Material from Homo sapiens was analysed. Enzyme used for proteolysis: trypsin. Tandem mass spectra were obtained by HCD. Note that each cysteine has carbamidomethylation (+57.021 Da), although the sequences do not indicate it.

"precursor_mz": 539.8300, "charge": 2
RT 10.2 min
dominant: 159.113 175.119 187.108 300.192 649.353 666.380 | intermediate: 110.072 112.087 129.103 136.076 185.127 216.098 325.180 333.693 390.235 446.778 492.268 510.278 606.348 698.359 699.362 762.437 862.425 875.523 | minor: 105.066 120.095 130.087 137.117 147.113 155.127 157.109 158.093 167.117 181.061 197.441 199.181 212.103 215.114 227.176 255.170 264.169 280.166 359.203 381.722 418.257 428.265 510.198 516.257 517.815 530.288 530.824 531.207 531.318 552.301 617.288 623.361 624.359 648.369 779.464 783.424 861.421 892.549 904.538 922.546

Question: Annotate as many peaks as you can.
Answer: 175.12 [y1]; 666.38 [y5]; 333.69 [y5(2+)]; 779.46 [y6]; 390.24 [y6(2+)]; 892.55 [y7]; 446.78 [y7(2+)]; 187.11 [b2]; 300.19 [b3]; 904.54 [b8]; 157.11 [y1-H2O]; 158.09 [y1-NH3]; 552.30 [y4-NH3]; 648.37 [y5-H2O]; 649.35 [y5-NH3]; 325.18 [y5-NH3(2+)]; 762.44 [y6-NH3]; 381.72 [y6-NH3(2+)]; 875.52 [y7-NH3]; 159.11 [a2]; 530.82 [prec-H2O(2+)]; 531.32 [prec-NH3(2+)]; 199.18 [internal-LL-CO]; 227.18 [internal-LL]; 492.27 [internal-PTHR]; 110.07 [imm H]; 112.09 [imm R-NH3]

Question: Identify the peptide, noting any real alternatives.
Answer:
- SVLLPTHRR	0.95

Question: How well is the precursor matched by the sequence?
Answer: Against the calculated m/z of 539.8276, the error is +4.4 ppm.

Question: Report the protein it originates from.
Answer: RNA demethylase ALKBH5 (ALKBH5, Q6P6C2), residues 350 to 358.